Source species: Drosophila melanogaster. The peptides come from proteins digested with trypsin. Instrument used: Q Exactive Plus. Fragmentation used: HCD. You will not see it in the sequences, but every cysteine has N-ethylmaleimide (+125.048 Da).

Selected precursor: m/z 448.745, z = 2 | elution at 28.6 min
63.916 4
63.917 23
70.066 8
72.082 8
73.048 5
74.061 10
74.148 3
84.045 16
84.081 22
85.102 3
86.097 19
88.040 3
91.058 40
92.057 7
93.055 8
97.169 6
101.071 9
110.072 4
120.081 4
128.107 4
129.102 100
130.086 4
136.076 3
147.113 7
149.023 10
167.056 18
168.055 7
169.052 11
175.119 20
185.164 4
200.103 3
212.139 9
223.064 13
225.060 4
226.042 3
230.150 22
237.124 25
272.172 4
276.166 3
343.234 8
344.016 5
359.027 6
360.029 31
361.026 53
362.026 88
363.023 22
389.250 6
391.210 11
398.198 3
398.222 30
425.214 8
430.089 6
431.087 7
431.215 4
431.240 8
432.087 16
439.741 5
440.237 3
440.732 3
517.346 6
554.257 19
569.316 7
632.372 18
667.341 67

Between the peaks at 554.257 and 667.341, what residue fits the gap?
The peaks are 113.084 apart, matching leucine or isoleucine (L/I) with residue mass 113.084.

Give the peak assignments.
y1 175.12 | y3 425.21 | y4 554.26 | y5 667.34 | y6^2 398.22 | b2 230.15 | b3 343.23 | b2-18 212.14 | a1 74.06 | precursor-18^2 439.74 | precursor-17^2 440.24 | imm(E-18) 84.05 | imm(K-17) 84.08 | imm(L/I) 86.10 | imm(Y) 136.08

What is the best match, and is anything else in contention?
TKLESYR
Conf.: confident